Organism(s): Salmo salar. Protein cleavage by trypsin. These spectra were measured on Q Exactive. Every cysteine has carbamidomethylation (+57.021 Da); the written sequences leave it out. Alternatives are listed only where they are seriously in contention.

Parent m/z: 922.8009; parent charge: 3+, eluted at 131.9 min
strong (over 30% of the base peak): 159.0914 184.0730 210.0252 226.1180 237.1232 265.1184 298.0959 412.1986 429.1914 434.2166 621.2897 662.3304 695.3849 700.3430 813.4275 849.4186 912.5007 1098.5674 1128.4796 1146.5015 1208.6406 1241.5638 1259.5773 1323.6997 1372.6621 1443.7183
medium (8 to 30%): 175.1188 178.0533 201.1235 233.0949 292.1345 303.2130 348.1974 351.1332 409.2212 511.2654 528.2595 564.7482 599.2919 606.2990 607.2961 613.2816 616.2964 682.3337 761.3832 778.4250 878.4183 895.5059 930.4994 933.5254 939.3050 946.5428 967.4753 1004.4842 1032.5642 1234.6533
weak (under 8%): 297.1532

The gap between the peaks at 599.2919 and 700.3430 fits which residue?
Between the peaks lies a gap of 101.0511, matching threonine (T), for which the residue mass is 101.0477.

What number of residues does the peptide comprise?
Residue count: 25.

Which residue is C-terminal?
L/I = leucine or isoleucine.

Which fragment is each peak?
y2 (292.1345), y3 (429.1914), y4 (528.2595), y5 (599.2919), y6 (700.3430), y7 (813.4275), y8 (912.5007), y9 (1098.5674), y11 (1323.6997), b11 (1146.5015), b12 (1259.5773), b13 (1372.6621), b14 (1443.7183), y6-H2O (682.3337), y10-H2O (1208.6406), b6-H2O (606.2990), b11-H2O (1128.4796), b11-H2O²⁺ (564.7482), b12-H2O (1241.5638), b12-H2O²⁺ (621.2897), PQ internal (226.1180), APQ internal (297.1532), HC internal (298.0959), TGIH internal (409.2212), PQW internal (412.1986), PQWV internal (511.2654), imm W (159.0914)

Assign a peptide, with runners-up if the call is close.
TNTGIHFCGGTLIAPQWVLTAVHCL
Certainty: 99%

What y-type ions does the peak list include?
y2, y3, y4, y5, y6, y7, y8, y9 and y11.

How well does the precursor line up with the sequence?
Against the calculated m/z of 922.8000, the error is +1.0 ppm.

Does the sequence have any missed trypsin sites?
Missed cleavages: none.